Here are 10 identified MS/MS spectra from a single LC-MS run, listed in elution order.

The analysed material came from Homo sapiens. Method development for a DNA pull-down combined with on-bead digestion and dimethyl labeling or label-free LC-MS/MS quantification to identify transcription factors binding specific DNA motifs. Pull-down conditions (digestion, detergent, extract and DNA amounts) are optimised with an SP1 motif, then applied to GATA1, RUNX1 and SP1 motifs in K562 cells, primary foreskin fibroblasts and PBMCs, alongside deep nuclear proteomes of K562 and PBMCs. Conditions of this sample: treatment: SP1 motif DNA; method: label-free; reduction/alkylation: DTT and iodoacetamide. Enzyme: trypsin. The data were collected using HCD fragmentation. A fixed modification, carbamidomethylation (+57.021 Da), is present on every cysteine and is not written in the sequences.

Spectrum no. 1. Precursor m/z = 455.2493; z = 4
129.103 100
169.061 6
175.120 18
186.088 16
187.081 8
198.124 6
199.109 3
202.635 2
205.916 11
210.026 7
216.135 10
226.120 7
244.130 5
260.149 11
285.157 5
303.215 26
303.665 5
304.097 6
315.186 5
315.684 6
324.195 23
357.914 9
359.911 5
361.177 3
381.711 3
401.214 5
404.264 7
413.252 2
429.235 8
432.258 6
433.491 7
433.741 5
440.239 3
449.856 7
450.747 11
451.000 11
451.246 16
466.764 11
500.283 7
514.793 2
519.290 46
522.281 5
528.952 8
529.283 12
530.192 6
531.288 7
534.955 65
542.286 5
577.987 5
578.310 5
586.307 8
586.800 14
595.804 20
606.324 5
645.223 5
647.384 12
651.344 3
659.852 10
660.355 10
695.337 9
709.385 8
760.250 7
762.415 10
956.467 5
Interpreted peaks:
m/z 175.120: y1
m/z 186.088: int(GQ)
m/z 198.124: b2-18
m/z 199.109: b2-17
m/z 216.135: b2
m/z 244.130: int(N(deam)K)
m/z 260.149: y4(2+)
m/z 285.157: int(GQV)
m/z 303.215: y2
m/z 315.684: y5-17(2+)
m/z 324.195: y5(2+)
m/z 381.711: y6(2+)
m/z 401.214: b4
m/z 413.252: int(KGQV)
m/z 432.258: y3
m/z 433.491: y15(4+)
m/z 433.741: y15(4+) M+1
m/z 440.239: y11(3+)
m/z 450.747: p-18(4+)
m/z 451.000: p-17(4+)
m/z 466.764: y8(2+)
m/z 500.283: b5
m/z 519.290: y4
m/z 522.281: y9-18(2+)
m/z 531.288: y9(2+)
m/z 534.955: y14(3+)
m/z 586.307: b11(2+)
m/z 586.800: y10-18(2+)
m/z 595.804: y10(2+)
m/z 647.384: y5
m/z 651.344: y11-17(2+)
m/z 659.852: y11(2+)
m/z 660.355: y11(2+) M+1
m/z 709.385: y12(2+)
m/z 762.415: y6
Best hit: SKGQVKEEGIN(deam)KSEKR (confident, 99%)
Formula: C75H132N24O28 | Error: +2.1 ppm | Precursor neutral mass: 1816.968 Da

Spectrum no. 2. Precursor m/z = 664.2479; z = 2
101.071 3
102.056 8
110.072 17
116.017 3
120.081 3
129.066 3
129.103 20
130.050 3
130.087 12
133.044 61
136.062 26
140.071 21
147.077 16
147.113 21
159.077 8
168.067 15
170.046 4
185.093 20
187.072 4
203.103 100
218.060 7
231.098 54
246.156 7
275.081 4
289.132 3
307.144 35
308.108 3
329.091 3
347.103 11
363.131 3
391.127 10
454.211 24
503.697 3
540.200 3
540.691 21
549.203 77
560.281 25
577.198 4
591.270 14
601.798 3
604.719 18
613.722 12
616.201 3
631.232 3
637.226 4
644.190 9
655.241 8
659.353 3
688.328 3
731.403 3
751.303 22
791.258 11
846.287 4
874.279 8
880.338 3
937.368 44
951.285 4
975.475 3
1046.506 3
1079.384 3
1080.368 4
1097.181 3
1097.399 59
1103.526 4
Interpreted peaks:
m/z 102.056: imm E
m/z 110.072: imm H
m/z 120.081: imm F
m/z 129.103: y1-18
m/z 130.087: y1-17
m/z 133.044: imm C(cam)
m/z 147.113: y1
m/z 159.077: int(GE-28)
m/z 187.072: int(GE)
m/z 203.103: a2
m/z 218.060: int(CG)
m/z 231.098: b2
m/z 289.132: y2-18
m/z 307.144: y2
m/z 308.108: int(FC)
m/z 329.091: int(ECG-18)
m/z 347.103: int(ECG)
m/z 363.131: a3
m/z 391.127: b3
m/z 454.211: y3
m/z 540.200: y8-18(2+)
m/z 540.691: y8-17(2+)
m/z 549.203: y8(2+)
m/z 577.198: b5
m/z 591.270: y4
m/z 604.719: y9-18(2+)
m/z 613.722: y9(2+)
m/z 655.241: p-18(2+)
m/z 751.303: y5
m/z 846.287: a7
m/z 874.279: b7
m/z 880.338: y6
m/z 937.368: y7
m/z 1079.384: y8-18
m/z 1080.368: y8-17
m/z 1097.399: y8
Best hit: TECGECHFCK (confident, 99%)
Formula: C52H78N16O19S3 | Error: +1.6 ppm | Precursor neutral mass: 1326.481 Da

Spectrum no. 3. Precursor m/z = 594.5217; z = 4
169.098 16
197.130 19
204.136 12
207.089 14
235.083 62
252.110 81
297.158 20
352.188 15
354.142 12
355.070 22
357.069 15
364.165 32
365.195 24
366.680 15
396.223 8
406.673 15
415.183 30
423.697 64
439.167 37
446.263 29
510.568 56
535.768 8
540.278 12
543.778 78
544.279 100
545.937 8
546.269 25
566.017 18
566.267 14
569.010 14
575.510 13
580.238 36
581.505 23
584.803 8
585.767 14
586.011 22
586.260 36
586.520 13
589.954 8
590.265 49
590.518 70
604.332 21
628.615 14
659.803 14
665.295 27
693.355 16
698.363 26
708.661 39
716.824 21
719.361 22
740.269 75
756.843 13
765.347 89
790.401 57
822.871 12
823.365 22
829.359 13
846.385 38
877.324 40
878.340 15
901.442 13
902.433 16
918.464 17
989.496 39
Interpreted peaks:
m/z 204.136: y2
m/z 235.083: b2-17
m/z 252.110: b2
m/z 354.142: int(THD)
m/z 364.165: y3
m/z 365.195: b3
m/z 415.183: b7-17(2+)
m/z 423.697: b7(2+)
m/z 439.167: y7(2+)
m/z 510.568: y13(3+)
m/z 540.278: int(PNKEA)
m/z 545.937: b14(3+)
m/z 580.238: y5
m/z 590.265: p-17(4+)
m/z 590.518: p-17(4+) M+1
m/z 659.803: y11(2+)
m/z 708.661: y18(3+)
m/z 716.824: y12(2+)
m/z 740.269: y6
m/z 756.843: y13-17(2+)
m/z 765.347: y13(2+)
m/z 822.871: y14(2+)
m/z 829.359: b7-17
m/z 846.385: b7
m/z 877.324: y7
Best hit: NHLQTHDPNKEALHCSECGK (confident, 99%)
Formula: C96H151N33O34S2 | Error: +1.4 ppm | Precursor neutral mass: 2374.058 Da

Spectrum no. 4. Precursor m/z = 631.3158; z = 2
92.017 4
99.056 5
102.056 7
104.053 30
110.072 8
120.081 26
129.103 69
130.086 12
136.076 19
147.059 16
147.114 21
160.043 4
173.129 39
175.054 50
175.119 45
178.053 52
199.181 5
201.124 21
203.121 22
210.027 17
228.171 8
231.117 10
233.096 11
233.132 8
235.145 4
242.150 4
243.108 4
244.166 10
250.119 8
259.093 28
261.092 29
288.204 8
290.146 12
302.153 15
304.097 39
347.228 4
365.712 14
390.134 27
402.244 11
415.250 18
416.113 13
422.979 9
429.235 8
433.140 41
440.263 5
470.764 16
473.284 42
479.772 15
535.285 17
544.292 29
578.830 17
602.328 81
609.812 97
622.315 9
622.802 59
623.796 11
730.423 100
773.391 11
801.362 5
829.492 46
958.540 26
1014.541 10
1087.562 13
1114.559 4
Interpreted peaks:
m/z 102.056: imm E
m/z 104.053: imm M
m/z 147.059: a1
m/z 175.054: b1
m/z 175.119: y1
m/z 228.171: int(VK)
m/z 259.093: int(EE)
m/z 288.204: y2
m/z 304.097: b2
m/z 365.712: y6(2+)
m/z 402.244: y3
m/z 415.250: y7(2+)
m/z 433.140: b3
m/z 470.764: y8-18(2+)
m/z 473.284: y4
m/z 479.772: y8(2+)
m/z 535.285: y9-18(2+)
m/z 544.292: y9(2+)
m/z 602.328: y5
m/z 622.315: p-18(2+)
m/z 622.802: p-17(2+)
m/z 730.423: y6
m/z 829.492: y7
m/z 958.540: y8
Best hit: (carb)-MEEVKEANIR (confident, 99%)
Formula: C51H88N16O19S | Error: +3.0 ppm | Precursor neutral mass: 1260.617 Da

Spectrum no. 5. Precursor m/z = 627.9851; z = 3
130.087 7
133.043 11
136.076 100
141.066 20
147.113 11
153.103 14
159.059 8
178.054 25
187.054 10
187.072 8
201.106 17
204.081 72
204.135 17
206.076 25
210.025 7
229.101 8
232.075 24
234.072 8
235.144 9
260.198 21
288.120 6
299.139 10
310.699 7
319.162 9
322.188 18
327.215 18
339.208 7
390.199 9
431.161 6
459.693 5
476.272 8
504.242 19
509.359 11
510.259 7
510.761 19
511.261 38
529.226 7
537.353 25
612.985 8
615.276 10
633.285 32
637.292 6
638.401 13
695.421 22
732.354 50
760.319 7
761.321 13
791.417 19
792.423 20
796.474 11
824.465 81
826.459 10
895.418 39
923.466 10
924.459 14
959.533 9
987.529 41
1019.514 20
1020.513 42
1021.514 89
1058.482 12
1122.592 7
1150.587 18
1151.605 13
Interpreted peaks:
m/z 130.087: y1-17
m/z 136.076: imm Y
m/z 147.113: y1
m/z 187.072: int(GE)
m/z 204.135: y2
m/z 288.120: int(TGE)
m/z 310.699: b6-18(2+)
m/z 319.162: y3
m/z 327.215: b3
m/z 339.208: b7-18(2+)
m/z 390.199: y4
m/z 504.242: y5
m/z 509.359: a5
m/z 537.353: b5
m/z 615.276: y6-18
m/z 633.285: y6
m/z 638.401: b6
m/z 695.421: b7
m/z 732.354: y7
m/z 796.474: a8
m/z 824.465: b8
m/z 895.418: y8
m/z 959.533: a9
m/z 987.529: b9
m/z 1058.482: y9
m/z 1122.592: a10
m/z 1150.587: b10
Best hit: RGLPLTGEYYVENADGK (confident, 99%)
Formula: C83H128N22O28 | Error: +3.5 ppm | Precursor neutral mass: 1880.933 Da

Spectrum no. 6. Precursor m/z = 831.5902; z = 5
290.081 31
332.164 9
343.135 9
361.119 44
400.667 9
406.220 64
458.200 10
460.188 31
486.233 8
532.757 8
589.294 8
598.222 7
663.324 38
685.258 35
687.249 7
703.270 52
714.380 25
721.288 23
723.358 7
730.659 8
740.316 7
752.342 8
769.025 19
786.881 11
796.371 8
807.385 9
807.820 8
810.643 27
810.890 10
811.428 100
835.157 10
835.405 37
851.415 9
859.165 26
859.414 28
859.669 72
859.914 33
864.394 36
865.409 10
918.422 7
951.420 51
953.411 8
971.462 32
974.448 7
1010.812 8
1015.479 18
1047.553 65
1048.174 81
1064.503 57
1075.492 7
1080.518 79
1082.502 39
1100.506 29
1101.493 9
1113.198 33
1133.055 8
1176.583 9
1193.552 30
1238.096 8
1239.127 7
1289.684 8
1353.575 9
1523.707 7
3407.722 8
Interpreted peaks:
m/z 290.081: b2
m/z 361.119: b3
m/z 460.188: b4
m/z 589.294: y4
m/z 703.270: b7-18
m/z 721.288: b7
m/z 752.342: y5
m/z 851.415: y6
m/z 1047.553: y8
m/z 1048.174: y27(3+)
m/z 1064.503: y18(2+)
m/z 1080.518: y28(3+)
m/z 1133.055: y19(2+)
m/z 1176.583: y9
m/z 1238.096: y21(2+)
Best hit: CEAVSSSPPPPPCAQNPLHPSPSHSACKEPVVYPWMR (probable, 90%)
Formula: C181H273N51O54S4 | Error: +1.9 ppm | Precursor neutral mass: 4152.915 Da

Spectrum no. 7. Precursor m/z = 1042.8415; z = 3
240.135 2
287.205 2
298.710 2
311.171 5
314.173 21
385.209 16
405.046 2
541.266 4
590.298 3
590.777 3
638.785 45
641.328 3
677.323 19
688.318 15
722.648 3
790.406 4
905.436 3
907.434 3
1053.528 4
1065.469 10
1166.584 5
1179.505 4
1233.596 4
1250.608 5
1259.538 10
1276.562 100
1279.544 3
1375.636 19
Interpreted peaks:
m/z 311.171: int(PVN)
m/z 314.173: b3
m/z 385.209: b4
m/z 541.266: int(PVNTE)
m/z 590.298: y6
m/z 638.785: y12(2+)
m/z 677.323: y7
m/z 688.318: y13(2+)
m/z 790.406: y8
m/z 905.436: y9
m/z 1053.528: b11
m/z 1065.469: y10
m/z 1179.505: y11
m/z 1259.538: y12-17
m/z 1276.562: y12
m/z 1375.636: y13
Best hit: AELAPVNTEGALLDNGSVVPNCDISNGGSQK (probable, 90%)
Formula: C129H212N38O50S | Error: +2.9 ppm | Precursor neutral mass: 3125.503 Da

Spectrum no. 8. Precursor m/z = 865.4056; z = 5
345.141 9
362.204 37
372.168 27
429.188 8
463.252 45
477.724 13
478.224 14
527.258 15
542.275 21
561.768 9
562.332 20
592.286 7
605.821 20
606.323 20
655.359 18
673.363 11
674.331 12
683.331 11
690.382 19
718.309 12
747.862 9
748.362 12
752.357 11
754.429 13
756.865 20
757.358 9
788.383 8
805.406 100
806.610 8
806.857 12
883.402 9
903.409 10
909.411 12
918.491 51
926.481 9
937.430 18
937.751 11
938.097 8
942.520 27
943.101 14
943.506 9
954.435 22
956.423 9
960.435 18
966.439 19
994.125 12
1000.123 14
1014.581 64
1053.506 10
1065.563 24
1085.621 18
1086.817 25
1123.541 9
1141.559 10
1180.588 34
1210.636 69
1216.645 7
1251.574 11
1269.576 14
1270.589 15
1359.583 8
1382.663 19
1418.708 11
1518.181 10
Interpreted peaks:
m/z 345.141: int(ETN)
m/z 362.204: y3
m/z 372.168: b3
m/z 429.188: b4
m/z 463.252: y4
m/z 542.275: b5
m/z 655.359: b6
m/z 673.363: y6-17
m/z 674.331: b13-18(2+)
m/z 683.331: b13(2+)
m/z 690.382: y6
m/z 747.862: b14-18(2+)
m/z 748.362: b14-17(2+)
m/z 754.429: b7
m/z 756.865: b14(2+)
m/z 788.383: y7-17
m/z 805.406: y7
m/z 909.411: b26(3+)
m/z 918.491: y8
m/z 926.481: b9
m/z 937.751: y26(3+)
m/z 943.101: b27(3+)
m/z 1065.563: y9
m/z 1086.817: b31(3+)
m/z 1123.541: b11-18
m/z 1141.559: b11
m/z 1180.588: y10
Best hit: SHFGLIVGDSQHSFPFSGDETNHASATSTQDFLDQVTSQK (probable, 90%)
Formula: C187H276N52O67 | Error: +3.0 ppm | Precursor neutral mass: 4321.992 Da

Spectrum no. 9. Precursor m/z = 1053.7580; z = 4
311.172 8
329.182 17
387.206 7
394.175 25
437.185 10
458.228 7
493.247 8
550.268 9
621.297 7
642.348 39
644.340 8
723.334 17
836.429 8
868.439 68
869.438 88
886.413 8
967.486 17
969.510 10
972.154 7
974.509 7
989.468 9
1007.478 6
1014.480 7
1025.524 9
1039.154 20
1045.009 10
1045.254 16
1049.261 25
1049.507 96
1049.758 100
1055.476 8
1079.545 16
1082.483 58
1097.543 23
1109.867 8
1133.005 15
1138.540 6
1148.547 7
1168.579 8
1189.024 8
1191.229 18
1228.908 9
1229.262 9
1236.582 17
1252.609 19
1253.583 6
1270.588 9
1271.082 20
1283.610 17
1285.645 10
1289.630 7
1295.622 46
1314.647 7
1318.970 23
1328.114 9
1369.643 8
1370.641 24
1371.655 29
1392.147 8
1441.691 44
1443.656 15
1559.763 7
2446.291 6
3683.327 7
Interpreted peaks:
m/z 311.172: b3-18
m/z 329.182: b3
m/z 394.175: y3
m/z 458.228: b4
m/z 493.247: y4
m/z 642.348: b6
m/z 723.334: y6
m/z 836.429: y7
m/z 886.413: b8
m/z 974.509: b17(2+)
m/z 989.468: y35(4+)
m/z 1049.261: p-18(4+)
m/z 1049.507: p-17(4+)
m/z 1049.758: p-17(4+) M+1
m/z 1079.545: y9
m/z 1082.483: y19(2+)
m/z 1133.005: y20(2+)
m/z 1270.588: y22(2+)
m/z 1271.082: y22(2+) M+1
m/z 1285.645: b23(2+)
m/z 1295.622: y11
m/z 1318.970: y35(3+)
Best hit: EKAEALEDLVGFKELFQTPGHTEESMTDDKITEVSCK (probable, 90%)
Formula: C181H287N45O66S2 | Error: +2.4 ppm | Precursor neutral mass: 4211.003 Da

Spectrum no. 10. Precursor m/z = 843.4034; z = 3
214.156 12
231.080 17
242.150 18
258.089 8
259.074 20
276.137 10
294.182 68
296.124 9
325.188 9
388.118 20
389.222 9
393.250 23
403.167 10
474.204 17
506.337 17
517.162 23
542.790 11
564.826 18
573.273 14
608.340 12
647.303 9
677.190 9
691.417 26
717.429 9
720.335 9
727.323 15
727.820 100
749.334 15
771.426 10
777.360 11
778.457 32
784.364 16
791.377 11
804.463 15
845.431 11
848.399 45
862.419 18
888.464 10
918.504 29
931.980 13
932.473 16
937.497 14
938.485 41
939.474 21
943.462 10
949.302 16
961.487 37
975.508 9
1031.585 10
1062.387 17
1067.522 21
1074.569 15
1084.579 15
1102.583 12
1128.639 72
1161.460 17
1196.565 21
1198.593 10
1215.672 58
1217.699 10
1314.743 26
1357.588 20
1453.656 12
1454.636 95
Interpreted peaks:
m/z 242.150: int(GAL)
m/z 276.137: int(FGA)
m/z 294.182: y2
m/z 389.222: int(FGAL)
m/z 393.250: y3
m/z 403.167: int(DGMV)
m/z 474.204: b5
m/z 506.337: y4
m/z 573.273: b6
m/z 691.417: y6
m/z 720.335: b7
m/z 727.323: y12(2+)
m/z 727.820: y12(2+) M+1
m/z 777.360: b8
m/z 778.457: y7
m/z 848.399: b9
m/z 938.485: y8
m/z 961.487: b10
m/z 1067.522: y9
m/z 1074.569: b11
m/z 1196.565: y10
m/z 1453.656: y12
Best hit: VADGMVFGALLPCEECSGQLVFK with an M+1 precursor (probable, 90%)
Formula: C111H175N27O34S3 | Precursor neutral mass: 2527.188 Da (M+1 peak)